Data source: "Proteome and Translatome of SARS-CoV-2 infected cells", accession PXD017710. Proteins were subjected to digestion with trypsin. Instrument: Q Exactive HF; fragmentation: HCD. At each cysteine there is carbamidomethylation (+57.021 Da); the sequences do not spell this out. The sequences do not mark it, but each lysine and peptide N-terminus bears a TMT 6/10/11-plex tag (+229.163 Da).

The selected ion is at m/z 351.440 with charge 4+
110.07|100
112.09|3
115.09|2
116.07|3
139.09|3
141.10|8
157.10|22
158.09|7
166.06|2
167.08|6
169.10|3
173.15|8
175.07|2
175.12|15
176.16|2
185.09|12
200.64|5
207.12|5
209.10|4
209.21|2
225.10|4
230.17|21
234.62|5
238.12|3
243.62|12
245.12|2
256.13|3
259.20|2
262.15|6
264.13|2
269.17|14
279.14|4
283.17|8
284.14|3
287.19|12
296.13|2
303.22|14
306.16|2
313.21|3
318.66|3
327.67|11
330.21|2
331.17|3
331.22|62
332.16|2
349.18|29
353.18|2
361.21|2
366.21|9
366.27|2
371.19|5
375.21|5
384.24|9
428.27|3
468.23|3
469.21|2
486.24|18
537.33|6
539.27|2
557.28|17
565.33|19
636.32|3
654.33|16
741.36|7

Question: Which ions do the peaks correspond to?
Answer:
110.07 → immonium H
331.22 → b1
349.18 → y3
157.10 → int(PS-CO)
230.17 → whole tag
565.33 → b3
486.24 → y4
557.28 → y5
654.33 → y6
175.12 → y1
303.22 → a1
243.62 → y4^2
185.09 → int(PS)
327.67 → y6^2
366.21 → b5-H2O^2
283.17 → b3^2
141.10 → int(PA-CO)
158.09 → y1-NH3
741.36 → y7
537.33 → a3
167.08 → int(PS-H2O)
262.15 → y2
375.21 → b5^2
234.62 → y4-H2O^2
371.19 → y7^2
209.10 → int(AH)
225.10 → int(HS)
279.14 → y5^2
112.09 → immonium R-NH3
428.27 → b2
238.12 → int(SPA-H2O)
331.17 → y3-H2O
318.66 → y6-H2O^2
468.23 → y4-H2O
169.10 → int(PA)
636.32 → y6-H2O
256.13 → int(SPA)
245.12 → y2-NH3
469.21 → y4-NH3
306.16 → int(PAH)
175.07 → int(SS)
539.27 → y5-H2O
332.16 → y3-NH3
353.18 → int(PSPA)
296.13 → int(AHS)

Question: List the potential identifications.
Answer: TPHPSPAHSSR [almost certain]

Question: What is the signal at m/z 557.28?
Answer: The peak at m/z 557.28 belongs to y5, i.e. the last 5 residues (AHSSR), charge 1+.

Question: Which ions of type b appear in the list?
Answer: b1, b2, b3 and b5.

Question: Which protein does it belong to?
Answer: Rho family-interacting cell polarization regulator 1 (RIPOR1, Q6ZS17), residues 728 to 738.